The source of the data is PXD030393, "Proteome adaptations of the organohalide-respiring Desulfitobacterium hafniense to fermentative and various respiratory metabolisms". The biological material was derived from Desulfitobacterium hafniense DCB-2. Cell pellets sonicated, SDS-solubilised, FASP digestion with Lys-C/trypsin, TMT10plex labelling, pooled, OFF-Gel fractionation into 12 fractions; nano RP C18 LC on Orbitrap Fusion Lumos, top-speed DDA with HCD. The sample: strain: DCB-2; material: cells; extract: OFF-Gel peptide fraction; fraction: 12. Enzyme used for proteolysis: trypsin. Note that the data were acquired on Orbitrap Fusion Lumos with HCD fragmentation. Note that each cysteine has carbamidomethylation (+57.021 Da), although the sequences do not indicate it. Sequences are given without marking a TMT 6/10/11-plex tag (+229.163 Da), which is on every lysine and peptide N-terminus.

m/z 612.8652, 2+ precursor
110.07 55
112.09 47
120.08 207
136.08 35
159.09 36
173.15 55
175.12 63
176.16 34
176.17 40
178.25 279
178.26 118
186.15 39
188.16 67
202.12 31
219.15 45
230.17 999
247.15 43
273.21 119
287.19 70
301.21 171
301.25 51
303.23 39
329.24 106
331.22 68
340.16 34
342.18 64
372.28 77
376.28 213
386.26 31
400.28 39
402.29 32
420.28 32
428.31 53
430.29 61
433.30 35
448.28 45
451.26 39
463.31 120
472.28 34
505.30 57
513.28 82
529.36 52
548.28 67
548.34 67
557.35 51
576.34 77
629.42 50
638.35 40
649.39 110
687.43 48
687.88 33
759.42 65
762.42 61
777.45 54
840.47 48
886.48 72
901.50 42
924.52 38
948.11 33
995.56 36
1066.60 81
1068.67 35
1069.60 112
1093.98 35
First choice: AFGAWSK
Match confidence: 0.99
Chemical formula: C53[13C]8H91N11[15N]2O13; Calculated monoisotopic mass: 1223.7068 Da; Mass error: +7.3 ppm; Matched intensity: 47%; Backbone bonds with an ion: 6 of 6; Source protein: Aldehyde Dehydrogenase (Dhaf_2634, B8FW48); Neutral mass: 1223.716 Da; Residues whose order the peaks leave open: none
Identified fragments: 120.08 (F immonium); 159.09 (W immonium); 230.17 (whole tag); 273.21 (a1); 301.21 (b1); 376.28 (y1); 420.28 (a2); 448.28 (b2); 463.31 (y2); 505.30 (b3); 548.34 (a4); 576.34 (b4); 649.39 (y3); 762.42 (b5); 777.45 (y5); 924.52 (y6)